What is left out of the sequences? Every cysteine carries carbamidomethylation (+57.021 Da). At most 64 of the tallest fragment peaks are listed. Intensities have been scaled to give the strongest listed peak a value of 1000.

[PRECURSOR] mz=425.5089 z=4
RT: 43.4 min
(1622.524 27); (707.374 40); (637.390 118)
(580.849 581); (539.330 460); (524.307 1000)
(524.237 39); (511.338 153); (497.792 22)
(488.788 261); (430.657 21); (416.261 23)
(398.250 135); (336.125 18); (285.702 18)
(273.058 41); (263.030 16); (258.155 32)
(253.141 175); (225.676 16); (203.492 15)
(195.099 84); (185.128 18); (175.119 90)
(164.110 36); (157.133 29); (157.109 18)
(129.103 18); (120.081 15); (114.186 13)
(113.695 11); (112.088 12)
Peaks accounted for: 175.119 y1 | 416.261 y3 | 488.788 y7^2 | 524.307 y8^2 | 580.849 y9^2 | 637.390 y10^2 | 258.155 b2 | 539.330 b5 | 157.109 y1-H2O | 398.250 y3-H2O | 511.338 a5 | 157.133 AL-CO internal | 185.128 AL internal | 112.088 imm. R-NH3
Sequence: RTPALIALRYQLQR
Confidence: 0.99
Mods: none
Precursor error: +0.7 ppm
Explained intensity: 82%
Order not fixed by the main ion series: R1-T2, P3-A4, L8-Q11, L12-Q13

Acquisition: Species sampled: Homo sapiens. Peptides were produced with trypsin as the protease. Frag. method: HCD.